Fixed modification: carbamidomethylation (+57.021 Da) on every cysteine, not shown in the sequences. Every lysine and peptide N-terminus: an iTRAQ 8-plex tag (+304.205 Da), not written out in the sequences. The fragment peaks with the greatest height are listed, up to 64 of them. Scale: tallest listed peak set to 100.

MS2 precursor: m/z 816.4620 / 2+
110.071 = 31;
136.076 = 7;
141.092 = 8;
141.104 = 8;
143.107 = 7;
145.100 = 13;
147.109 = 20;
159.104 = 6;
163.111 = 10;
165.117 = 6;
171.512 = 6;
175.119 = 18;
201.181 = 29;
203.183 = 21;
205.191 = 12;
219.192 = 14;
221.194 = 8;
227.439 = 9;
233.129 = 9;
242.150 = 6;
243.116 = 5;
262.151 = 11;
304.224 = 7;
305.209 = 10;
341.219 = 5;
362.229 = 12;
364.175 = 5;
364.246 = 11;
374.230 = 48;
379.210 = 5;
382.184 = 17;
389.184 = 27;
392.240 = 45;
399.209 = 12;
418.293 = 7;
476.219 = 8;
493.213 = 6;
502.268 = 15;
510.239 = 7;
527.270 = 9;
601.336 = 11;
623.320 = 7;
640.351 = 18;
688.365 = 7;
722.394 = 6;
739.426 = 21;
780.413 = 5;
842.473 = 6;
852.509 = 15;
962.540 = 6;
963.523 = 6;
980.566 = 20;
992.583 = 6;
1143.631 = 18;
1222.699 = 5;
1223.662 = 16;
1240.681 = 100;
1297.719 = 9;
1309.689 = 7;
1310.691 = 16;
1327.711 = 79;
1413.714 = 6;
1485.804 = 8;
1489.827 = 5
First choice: SPYQLVLQHSR
Estimated confidence: 0.99
Modified residues: only the fixed ones | Error: -0.2 ppm | Intensity explained: 52% | Cleavages seen: 10 of 10 | Taxon: Capra hircus | Residues the ladder does not order: none
Marked peaks: 175.119 y1, 262.151 y2, 399.209 y3, 527.270 y4, 640.351 y5, 739.426 y6, 852.509 y7, 980.566 y8, 1143.631 y9, 1240.681 y10, 392.240 b1, 780.413 b4, 992.583 b6, 382.184 y3-NH3, 510.239 y4-NH3, 623.320 y5-NH3, 722.394 y6-NH3, 962.540 y8-H2O, 963.523 y8-NH3, 1223.662 y10-NH3, 364.246 a1, 242.150 internal-QL, 341.219 internal-QLV, 379.210 internal-LQH, 389.184 internal-PYQ, 502.268 internal-PYQL, 601.336 internal-PYQLV, 110.071 imm(H), 136.076 imm(Y)

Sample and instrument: Sample origin: Capra hircus. The sample: strain: Anhui white goat; material: ovary; itraq mix: prepubertal and pubertal ovaries. Cleavage enzyme: trypsin. The measurements were made on Q Exactive HF.